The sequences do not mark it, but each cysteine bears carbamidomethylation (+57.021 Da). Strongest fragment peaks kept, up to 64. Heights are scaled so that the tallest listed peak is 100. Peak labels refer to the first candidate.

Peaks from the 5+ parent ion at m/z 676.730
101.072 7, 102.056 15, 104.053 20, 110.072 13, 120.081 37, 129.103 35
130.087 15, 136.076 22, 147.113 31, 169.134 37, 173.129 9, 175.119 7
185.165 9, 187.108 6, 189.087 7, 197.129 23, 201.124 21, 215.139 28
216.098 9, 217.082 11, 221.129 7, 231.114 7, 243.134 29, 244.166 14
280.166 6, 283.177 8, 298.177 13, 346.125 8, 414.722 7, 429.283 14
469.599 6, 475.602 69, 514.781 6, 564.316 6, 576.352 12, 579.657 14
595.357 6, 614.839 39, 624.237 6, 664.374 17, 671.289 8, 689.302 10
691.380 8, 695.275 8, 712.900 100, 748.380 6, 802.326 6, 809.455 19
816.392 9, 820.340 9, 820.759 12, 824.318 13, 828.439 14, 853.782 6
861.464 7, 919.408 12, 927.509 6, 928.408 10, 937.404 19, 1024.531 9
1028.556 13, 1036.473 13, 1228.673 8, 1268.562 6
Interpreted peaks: y1 +K 147.113, y4 +PGK 429.283, y5 +F 576.352, y6 +D 691.380, y7 +H 828.439, y7++ 414.722, y8 +V 927.509, y9 +T 1028.556, y9++ 514.781, y10++ +V 564.316, y11 +T 1228.673, y11++ 614.839, y12++ +V 664.374, y13++ +P 712.900, y13+++ 475.602, y23+++ 820.759, y24+++ +V 853.782, b2 +LE 243.134, b6 689.302, b7 +M 820.340, b8 +V 919.408, b17++ 928.408, y1-H2O 129.103, y1-NH3 130.087, y5-NH3++ 280.166, b6-H2O 671.289, b7-H2O 802.326, a2 215.139, VP-CO internal 169.134, VT-CO internal 173.129, ES-CO internal 189.087, VP internal 197.129, VT internal 201.124, ES internal 217.082, PGK internal 283.177, PVT internal 298.177, ESE internal 346.125, Q immonium 101.072, E immonium 102.056, M immonium 104.053, H immonium 110.072, F immonium 120.081
Match: LESEETMVLEAHDAQGDVPVTVTVHDFPGKK with an M+1 precursor (likely, 75%) / LESEETMVLEAHDAQ(deam)GDVPVTVTVHDFPGKK (unlikely, 15%)
Source protein: Complement C3 (C3, P01024)
Position in protein: 36-66
Organism: Homo sapiens

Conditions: Source species: Homo sapiens. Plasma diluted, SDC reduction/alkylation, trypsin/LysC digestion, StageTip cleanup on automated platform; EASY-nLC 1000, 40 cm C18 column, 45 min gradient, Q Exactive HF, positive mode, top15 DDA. Sample details: material: blood plasma; clinical group: obesity; extract: undepleted plasma digest. Proteins were proteolysed with trypsin. Note that fragmentation was by HCD.